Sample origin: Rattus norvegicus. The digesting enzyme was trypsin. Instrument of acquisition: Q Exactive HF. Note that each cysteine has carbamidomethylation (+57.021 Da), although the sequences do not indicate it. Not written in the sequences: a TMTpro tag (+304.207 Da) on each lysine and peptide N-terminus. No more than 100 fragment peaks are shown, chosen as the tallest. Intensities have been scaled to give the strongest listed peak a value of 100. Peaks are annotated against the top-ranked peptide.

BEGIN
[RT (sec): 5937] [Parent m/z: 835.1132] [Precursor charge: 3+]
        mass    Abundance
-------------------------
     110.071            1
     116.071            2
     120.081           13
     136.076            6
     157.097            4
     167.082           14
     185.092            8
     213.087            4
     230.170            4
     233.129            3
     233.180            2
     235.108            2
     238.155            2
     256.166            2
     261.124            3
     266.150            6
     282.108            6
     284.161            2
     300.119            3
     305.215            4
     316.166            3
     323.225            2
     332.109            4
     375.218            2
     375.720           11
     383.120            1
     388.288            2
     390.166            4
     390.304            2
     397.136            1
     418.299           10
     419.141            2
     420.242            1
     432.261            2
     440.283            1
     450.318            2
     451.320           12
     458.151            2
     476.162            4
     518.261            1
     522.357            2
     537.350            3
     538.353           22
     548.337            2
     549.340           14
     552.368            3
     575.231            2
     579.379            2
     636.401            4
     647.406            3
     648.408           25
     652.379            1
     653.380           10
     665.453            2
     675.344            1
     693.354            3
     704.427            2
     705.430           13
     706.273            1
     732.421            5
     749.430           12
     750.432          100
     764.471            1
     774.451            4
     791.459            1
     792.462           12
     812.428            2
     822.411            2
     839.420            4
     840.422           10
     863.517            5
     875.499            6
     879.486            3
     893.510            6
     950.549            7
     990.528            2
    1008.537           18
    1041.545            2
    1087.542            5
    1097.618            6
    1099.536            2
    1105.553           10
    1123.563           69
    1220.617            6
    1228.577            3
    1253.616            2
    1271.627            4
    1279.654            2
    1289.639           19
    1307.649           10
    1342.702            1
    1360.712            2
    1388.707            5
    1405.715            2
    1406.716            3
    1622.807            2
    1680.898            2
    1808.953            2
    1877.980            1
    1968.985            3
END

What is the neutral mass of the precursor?
2502.318 Da. Working: subtract the proton mass 1.00728 from the m/z, then multiply by 3.

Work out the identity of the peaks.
{"451.320": "y1 +K", "538.353": "y2 +S", "653.380": "y3 +D", "750.432": "y4 +P", "375.720": "y4^2+", "863.517": "y5 +L", "432.261": "y5^2+", "950.549": "y6 +S", "1097.618": "y7 +F", "418.299": "b1 +I", "549.340": "b2 +M", "648.408": "b3 +V", "705.430": "b4 +G", "792.462": "b5 +S", "893.510": "b6 +T", "1008.537": "b7 +D", "1123.563": "b8 +D", "1220.617": "b9 +P", "1307.649": "b10 +S", "1406.716": "b11 +V", "732.421": "y4-H2O", "774.451": "b5-H2O", "875.499": "b6-H2O", "990.528": "b7-H2O", "1105.553": "b8-H2O", "1289.639": "b10-H2O", "1388.707": "b11-H2O", "1622.807": "b13-H2O", "390.304": "a1", "764.471": "a5", "1279.654": "a10", "157.097": "internal VG", "167.082": "internal PS-H2O", "185.092": "internal PS", "213.087": "internal DP", "235.108": "internal FS", "266.150": "internal PSV-H2O", "282.108": "internal DPS-H2O", "284.161": "internal PSV", "300.119": "internal DPS", "332.109": "internal TDD", "419.141": "internal STDD", "518.261": "internal PSVFS", "120.081": "imm(F)", "305.215": "whole tag"}

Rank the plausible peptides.
IMVGSTDDPSVFSLPDSK, very strong
Probable co-eluting peptide: DWSFPYEFSYGADGGAK (3+), giving y2 522.357, y3 579.379, y4 636.401, b3 693.354, b4 840.422, y7 879.486